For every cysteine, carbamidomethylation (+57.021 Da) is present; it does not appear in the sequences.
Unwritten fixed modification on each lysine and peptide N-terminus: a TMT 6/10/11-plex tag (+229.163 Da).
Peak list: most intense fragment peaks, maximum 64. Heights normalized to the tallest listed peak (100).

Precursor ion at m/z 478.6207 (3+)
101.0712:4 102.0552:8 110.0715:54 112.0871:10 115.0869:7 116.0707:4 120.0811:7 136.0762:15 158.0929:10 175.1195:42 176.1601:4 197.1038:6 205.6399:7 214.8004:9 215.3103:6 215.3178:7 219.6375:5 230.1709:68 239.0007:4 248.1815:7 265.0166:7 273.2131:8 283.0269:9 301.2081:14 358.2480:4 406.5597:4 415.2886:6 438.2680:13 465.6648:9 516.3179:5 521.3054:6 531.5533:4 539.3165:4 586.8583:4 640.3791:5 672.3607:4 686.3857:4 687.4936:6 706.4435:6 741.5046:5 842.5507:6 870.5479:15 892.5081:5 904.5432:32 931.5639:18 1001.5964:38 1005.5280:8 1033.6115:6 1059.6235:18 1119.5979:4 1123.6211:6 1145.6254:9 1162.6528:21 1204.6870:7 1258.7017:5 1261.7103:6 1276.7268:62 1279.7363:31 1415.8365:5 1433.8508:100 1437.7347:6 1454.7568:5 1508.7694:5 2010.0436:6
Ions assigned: 175.1195 -> y1, 358.2480 -> b2(2+), 931.5639 -> b4, 1059.6235 -> b5, 586.8583 -> b6(2+), 158.0929 -> y1-NH3, 521.3054 -> b5-H2O(2+), 687.4936 -> a2, 1433.8508 -> parent, 101.0712 -> imm. Q, 102.0552 -> imm. E, 112.0871 -> imm. R-NH3, 230.1709 -> cleaved tag
Sequence: QKSEQLSR
Estimated probability: 90%
PTMs: only the fixed ones; Error: -0.1 ppm; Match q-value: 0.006; Observed mass: 1432.840 Da

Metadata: Species: Homo sapiens. Sample conditions: strain: iPSC line with NKX2-1 GFP and SFTPC tdTomato reporters; material: iPSC-derived alveolar epithelial type 2 cells; genotype: doxycycline-inducible KRAS G12D in AAVS1; extract: whole proteome; tmt mix: doxycycline vs vehicle. The proteins had been digested by trypsin. The instrument was Q Exactive HF-X. Processing: isotope clusters collapsed and converted to charge 1; other peaks left as measured.